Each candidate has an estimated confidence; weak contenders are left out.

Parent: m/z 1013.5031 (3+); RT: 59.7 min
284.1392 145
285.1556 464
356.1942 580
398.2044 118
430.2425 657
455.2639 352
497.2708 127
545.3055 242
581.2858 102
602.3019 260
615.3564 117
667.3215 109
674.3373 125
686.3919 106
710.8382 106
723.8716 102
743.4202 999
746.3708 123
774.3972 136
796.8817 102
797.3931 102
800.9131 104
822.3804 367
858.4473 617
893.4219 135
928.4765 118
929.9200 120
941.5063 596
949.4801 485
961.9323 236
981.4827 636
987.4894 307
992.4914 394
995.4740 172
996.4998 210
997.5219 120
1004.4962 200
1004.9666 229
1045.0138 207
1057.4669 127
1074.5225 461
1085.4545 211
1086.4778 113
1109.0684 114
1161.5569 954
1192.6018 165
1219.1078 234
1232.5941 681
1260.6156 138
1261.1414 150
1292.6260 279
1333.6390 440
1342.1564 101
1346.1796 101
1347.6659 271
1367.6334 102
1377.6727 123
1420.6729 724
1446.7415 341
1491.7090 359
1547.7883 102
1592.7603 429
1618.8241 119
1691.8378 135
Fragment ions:
430.2425 y3 +PWK
615.3564 y5 +GK
686.3919 y6 +A
743.4202 y7 +G
858.4473 y8 +N(deam)
987.4894 y9 +E
1074.5225 y10 +S
1161.5569 y11 +S
581.2858 y11++
1232.5941 y12 +A
1333.6390 y13 +T
667.3215 y13++
1420.6729 y14 +S
710.8382 y14++
1491.7090 y15 +A
1592.7603 y16 +T
796.8817 y16++
1691.8378 y17 +V
996.4998 y21++
1045.0138 y22++ +P
1109.0684 y23++ +K
1219.1078 y25++ +GY
1292.6260 y26++ +M(ox)
1342.1564 y27++ +V
1377.6727 y28++ +A
285.1556 b3 +GVQ
356.1942 b4 +A
455.2639 b5 +V
602.3019 b6 +M(ox)
822.3804 b8 +GY
1347.6659 b14
674.3373 b14++
1446.7415 b15 +V
723.8716 b15++
1547.7883 b16 +T
774.3972 b16++
1618.8241 b17 +A
1260.6156 y26-CH4SO++
800.9131 b17-H2O++
284.1392 int(PW)
398.2044 int(PGSGV)
497.2708 int(PGSGVV)
Sequence: GVQAVM(ox)GYKPGSGVVTASTASSEN(deam)GAGKPWK
Est. probability: 0.99
Mods: oxidation on M6 and deamidation on N24
Molecular formula: C131H208N36O45S
Calculated mass: 3037.4815 Da
Precursor mass error: +2.0 ppm
Share of listed intensity explained: 72%
Cleavages seen: 21 of 30
Source protein: Large subunit GTPase 1 homolog (LSG1, Q9H089)
Neutral mass: 3037.487 Da

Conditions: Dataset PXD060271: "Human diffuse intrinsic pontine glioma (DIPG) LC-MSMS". Species of origin: Homo sapiens. Cleavage enzyme: trypsin. The spectra come from Q Exactive HF, and fragmentation was by HCD.